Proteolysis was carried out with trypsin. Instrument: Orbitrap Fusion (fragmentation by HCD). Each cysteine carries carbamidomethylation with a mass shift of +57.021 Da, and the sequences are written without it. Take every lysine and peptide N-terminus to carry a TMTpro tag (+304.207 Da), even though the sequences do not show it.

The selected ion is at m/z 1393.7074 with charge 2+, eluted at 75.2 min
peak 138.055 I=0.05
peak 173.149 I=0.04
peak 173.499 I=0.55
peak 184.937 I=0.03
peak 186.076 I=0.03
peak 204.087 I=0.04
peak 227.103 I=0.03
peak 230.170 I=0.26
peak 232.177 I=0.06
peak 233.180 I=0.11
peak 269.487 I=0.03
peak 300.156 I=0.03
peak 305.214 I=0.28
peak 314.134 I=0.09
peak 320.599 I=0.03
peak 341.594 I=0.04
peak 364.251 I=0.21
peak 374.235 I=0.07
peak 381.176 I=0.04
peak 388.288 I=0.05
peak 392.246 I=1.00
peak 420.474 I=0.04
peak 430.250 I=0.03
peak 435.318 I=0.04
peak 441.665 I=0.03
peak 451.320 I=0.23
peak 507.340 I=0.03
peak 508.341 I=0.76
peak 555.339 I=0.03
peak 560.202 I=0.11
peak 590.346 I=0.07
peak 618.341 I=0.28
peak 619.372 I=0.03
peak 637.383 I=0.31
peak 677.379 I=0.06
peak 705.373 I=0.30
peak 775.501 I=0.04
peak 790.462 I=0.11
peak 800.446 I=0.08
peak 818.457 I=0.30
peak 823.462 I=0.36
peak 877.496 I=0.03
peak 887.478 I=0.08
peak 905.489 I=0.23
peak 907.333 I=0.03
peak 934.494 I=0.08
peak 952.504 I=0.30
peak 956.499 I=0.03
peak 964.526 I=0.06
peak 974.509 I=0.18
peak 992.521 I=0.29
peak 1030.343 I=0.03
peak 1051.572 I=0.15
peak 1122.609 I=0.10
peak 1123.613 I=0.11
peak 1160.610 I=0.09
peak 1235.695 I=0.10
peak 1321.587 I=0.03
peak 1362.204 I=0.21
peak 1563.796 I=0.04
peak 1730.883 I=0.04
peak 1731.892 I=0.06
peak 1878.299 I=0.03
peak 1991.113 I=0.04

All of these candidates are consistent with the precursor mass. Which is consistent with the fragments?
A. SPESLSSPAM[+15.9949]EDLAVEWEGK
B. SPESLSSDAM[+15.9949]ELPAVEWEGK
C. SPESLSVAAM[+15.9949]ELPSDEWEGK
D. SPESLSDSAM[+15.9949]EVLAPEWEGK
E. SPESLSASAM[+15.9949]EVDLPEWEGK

A. Matched b and y fragment ions: 15 for A, 13 for B, 10 for C, 10 for D and 10 for E.

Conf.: almost certain, 99%
Labelled peaks: int. PE = 227.10, int. DLA = 300.16, tag ion = 305.21, int. PES = 314.13, a1 = 364.25, b1 = 392.25, y1 = 451.32, y2 = 508.34, int. PAM[+15.9949]ED = 560.20, a3 = 590.35, b3 = 618.34, y3-H2O = 619.37, y3 = 637.38, a4 = 677.38, b4 = 705.37, a5 = 790.46, b5-H2O = 800.45, b5 = 818.46, y4 = 823.46, a6 = 877.50, b6-H2O = 887.48, b6 = 905.49, y5-H2O = 934.49, y5 = 952.50, a7 = 964.53, b7-H2O = 974.51, b7 = 992.52, y6 = 1051.57, y7 = 1122.61, y7 isotope = 1123.61, b9 = 1160.61, y8 = 1235.70, y13-CH4SO = 1730.88, y13-CH4SO isotope = 1731.89